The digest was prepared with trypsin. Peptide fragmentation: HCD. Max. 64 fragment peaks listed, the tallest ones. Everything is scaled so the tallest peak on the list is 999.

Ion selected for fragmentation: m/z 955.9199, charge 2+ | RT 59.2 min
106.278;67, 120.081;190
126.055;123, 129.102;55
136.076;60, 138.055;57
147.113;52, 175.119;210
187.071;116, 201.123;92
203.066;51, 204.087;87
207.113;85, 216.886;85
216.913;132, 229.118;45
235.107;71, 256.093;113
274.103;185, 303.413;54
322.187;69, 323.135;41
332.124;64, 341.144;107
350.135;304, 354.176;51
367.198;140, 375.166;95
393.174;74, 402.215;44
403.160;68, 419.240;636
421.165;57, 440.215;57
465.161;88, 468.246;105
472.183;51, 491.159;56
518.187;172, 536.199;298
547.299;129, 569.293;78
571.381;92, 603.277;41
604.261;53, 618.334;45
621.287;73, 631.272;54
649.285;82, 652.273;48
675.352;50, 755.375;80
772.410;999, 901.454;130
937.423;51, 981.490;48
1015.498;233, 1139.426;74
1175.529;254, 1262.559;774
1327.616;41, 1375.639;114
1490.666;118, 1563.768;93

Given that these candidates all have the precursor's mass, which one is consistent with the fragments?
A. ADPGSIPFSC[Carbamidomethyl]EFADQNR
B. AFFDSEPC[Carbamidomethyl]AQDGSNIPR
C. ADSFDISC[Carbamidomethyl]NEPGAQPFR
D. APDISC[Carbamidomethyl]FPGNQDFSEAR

C fits best.

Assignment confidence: high
Fragment matches: 772.41 y7; 1262.56 y11; 419.24 y3; 350.14 int. DSF; 536.20 b5; 1175.53 y10; 1015.50 y9; 175.12 y1; 120.08 imm(F); 274.10 b3; 518.19 b5-H2O; 901.45 y8; 547.30 y4; 1490.67 y13; 187.07 b2; 1375.64 y12; 256.09 b3-H2O; 341.14 int. NEP; 201.12 int. IS; 465.16 int. DSFD; 207.11 int. SF-CO; 649.29 b6; 755.38 y7-NH3; 1139.43 b10; 621.29 a6; 235.11 int. SF; 322.19 y2; 403.16 b4-H2O; 332.12 int. DSF-H2O; 491.16 int. SC[Carbamidomethyl]NE; 631.27 b6-H2O; 354.18 int. PGAQ; 203.07 int. DS; 675.35 y6; 229.12 int. DI; 618.33 y5; 402.22 y3-NH3; 323.14 int. NEP-H2O